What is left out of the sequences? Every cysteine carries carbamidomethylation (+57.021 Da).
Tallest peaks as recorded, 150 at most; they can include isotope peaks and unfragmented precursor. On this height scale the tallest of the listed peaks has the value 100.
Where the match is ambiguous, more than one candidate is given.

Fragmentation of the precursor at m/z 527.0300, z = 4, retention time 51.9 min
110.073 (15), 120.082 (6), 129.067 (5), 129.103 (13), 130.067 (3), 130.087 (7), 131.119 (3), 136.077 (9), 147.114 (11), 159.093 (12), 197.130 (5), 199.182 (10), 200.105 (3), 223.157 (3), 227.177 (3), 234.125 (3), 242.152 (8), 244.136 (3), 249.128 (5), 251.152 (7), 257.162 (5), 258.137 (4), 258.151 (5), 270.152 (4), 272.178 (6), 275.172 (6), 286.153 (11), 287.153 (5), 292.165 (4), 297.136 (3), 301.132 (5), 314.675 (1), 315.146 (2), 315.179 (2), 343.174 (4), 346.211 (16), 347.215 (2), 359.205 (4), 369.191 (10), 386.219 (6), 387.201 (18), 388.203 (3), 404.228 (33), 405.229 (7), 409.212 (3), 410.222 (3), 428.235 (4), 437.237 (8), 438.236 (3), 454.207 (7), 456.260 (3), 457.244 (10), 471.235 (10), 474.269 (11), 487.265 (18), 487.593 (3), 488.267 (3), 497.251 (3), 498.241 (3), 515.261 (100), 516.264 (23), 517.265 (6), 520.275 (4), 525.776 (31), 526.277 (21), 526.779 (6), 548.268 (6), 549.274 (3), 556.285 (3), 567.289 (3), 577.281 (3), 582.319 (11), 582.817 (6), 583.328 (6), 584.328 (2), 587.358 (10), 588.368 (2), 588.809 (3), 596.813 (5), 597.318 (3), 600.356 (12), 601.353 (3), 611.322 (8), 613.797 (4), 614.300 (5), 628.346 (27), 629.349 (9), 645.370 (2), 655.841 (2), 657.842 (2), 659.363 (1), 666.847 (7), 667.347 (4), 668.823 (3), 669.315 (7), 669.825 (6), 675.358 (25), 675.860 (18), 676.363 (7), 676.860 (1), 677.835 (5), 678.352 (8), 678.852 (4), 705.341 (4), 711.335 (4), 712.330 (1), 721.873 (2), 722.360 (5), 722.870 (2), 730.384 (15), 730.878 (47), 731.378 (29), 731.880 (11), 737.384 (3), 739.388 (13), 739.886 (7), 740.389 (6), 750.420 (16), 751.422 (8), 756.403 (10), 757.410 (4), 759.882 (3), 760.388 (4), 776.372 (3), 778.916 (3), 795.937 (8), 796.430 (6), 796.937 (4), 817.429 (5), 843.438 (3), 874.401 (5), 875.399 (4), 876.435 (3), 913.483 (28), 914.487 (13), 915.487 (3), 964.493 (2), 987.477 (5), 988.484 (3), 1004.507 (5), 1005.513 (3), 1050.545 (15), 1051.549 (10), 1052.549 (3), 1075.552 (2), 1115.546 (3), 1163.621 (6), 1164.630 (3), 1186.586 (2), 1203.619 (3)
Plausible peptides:
  RETQLQWLHYYLQAQK (99%)
Elemental formula: C97H145N27O26
Error: +2.6 ppm
Matched intensity: 66%
Protein match: Ethanolamine kinase 2 (ETNK2, Q9NVF9)
Residues: 302-317
Residues the ladder does not order: R1-E2
Labelled peaks:
147.11: y(1)
275.17: y(2)
346.21: y(3)
474.27: y(4)
587.36: y(5)
750.42: y(6)
913.48: y(7)
457.24: y(7)^2+
1050.55: y(8)
1163.62: y(9)
582.32: y(9)^2+
675.36: y(10)^2+
739.39: y(11)^2+
795.94: y(12)^2+
286.15: b(2)
387.20: b(3)
515.26: b(4)
258.14: b(4)^2+
628.35: b(5)
314.68: b(5)^2+
756.40: b(6)
596.81: b(9)^2+
678.35: b(10)^2+
759.88: b(11)^2+
129.10: y(1)-H2O
130.09: y(1)-NH3
257.16: y(2)-H2O
456.26: y(4)-H2O
666.85: y(10)-NH3^2+
730.88: y(11)-NH3^2+
369.19: b(3)-H2O
497.25: b(4)-H2O
249.13: b(4)-H2O^2+
611.32: b(5)-NH3
359.21: a(3)
487.27: a(4)
200.11: int QA
223.16: int LH-CO
242.15: int QL
251.15: int LH
287.15: int QW-CO
301.13: int HY
315.15: int QW
428.24: int LQW
577.28: int LHYY
110.07: immonium H
136.08: immonium Y
159.09: immonium W
347.22: y(3) M+1
388.20: b(3) M+1
488.27: a(4) M+1
516.26: b(4) M+1
517.27: b(4) M+2
582.82: y(9)^2+ M+1
597.32: b(9)^2+ M+1
629.35: b(5) M+1
667.35: y(10)-NH3^2+ M+1
675.86: y(10)^2+ M+1
676.36: y(10)^2+ M+2
676.86: y(10)^2+ M+3
678.85: b(10)^2+ M+1
731.38: y(11)-NH3^2+ M+1
731.88: y(11)-NH3^2+ M+2
739.89: y(11)^2+ M+1
740.39: y(11)^2+ M+2
751.42: y(6) M+1
757.41: b(6) M+1
760.39: b(11)^2+ M+1
914.49: y(7) M+1
915.49: y(7) M+2
1051.55: y(8) M+1
1052.55: y(8) M+2
1164.63: y(9) M+1

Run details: The sample material stems from Homo sapiens. Fragmentation | HCD.